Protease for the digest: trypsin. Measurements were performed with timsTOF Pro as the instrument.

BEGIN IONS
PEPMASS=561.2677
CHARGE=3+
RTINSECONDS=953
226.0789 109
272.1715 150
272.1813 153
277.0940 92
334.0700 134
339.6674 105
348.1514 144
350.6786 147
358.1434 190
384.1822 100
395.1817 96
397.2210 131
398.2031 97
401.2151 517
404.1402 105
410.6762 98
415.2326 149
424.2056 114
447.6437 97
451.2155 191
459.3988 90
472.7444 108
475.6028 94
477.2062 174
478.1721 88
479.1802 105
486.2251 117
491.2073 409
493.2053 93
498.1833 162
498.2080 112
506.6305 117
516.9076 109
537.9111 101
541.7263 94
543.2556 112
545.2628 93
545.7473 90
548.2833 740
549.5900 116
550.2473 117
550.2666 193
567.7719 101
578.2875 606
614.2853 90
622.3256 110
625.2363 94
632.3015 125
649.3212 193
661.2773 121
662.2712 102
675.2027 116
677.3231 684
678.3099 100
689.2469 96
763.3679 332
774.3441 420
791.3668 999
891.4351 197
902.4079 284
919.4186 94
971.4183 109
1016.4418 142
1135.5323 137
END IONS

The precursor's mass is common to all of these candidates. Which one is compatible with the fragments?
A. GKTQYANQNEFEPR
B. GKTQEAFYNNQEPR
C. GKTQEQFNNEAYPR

Candidate A.

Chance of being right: 99%
Ion assignments: 272.17 (y2), 384.18 (y3-17), 397.22 (b4-18), 398.20 (b4-17), 401.22 (y3), 415.23 (b4), 451.22 (y7-18^2), 477.21 (int. QYAN), 548.28 (y4), 567.77 (b10^2), 578.29 (b5), 632.30 (b6-17), 649.32 (b6), 677.32 (y5), 763.37 (b7), 774.34 (y6-17), 791.37 (y6), 891.44 (b8), 902.41 (y7-17), 919.42 (y7), 1016.44 (y8-17)